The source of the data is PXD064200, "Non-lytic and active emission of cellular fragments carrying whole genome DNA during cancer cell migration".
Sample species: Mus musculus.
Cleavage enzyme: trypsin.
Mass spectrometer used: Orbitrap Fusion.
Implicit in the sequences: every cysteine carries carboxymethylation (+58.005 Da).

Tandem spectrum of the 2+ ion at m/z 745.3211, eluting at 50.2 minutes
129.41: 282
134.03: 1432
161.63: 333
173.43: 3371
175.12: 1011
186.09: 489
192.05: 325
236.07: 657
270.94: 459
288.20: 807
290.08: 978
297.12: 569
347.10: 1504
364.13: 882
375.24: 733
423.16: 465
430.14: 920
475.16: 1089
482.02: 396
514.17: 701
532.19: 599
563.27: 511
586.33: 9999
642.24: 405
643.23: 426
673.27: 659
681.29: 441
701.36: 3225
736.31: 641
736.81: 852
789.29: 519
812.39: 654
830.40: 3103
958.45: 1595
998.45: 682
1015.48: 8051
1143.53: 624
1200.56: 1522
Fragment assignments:
175.12: y(1) +R
288.20: y(2) +L
375.24: y(3) +S
586.33: y(5) +PN
701.36: y(6) +D
830.40: y(7) +E
958.45: y(8) +Q
1015.48: y(9) +G
1143.53: y(10) +Q
1200.56: y(11) +G
681.29: y(12)^2 +C
290.08: b(3) +GAC
347.10: b(4) +G
475.16: b(5) +Q
789.29: b(8) +GQE
812.39: y(7)-H2O
998.45: y(9)-NH3
563.27: y(10)-H2O^2
514.17: b(6)-H2O
736.31: parent-H2O^2
736.81: parent-NH3^2
186.09: GQ internal
Peptide matches: {"GACGQGQEDPNSLR": "very strong"}
PTMs: only the fixed ones | Molecular formula: C57H92N20O25S | Calculated mass: 1488.6263 Da | Explained intensity: 77% | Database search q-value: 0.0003 | From protein: Serine protease HTRA1 (Htra1, Q9R118) | Residues: 153-166 | Species: Mus musculus | Residues whose order the peaks leave open: G1-A2, P10-N11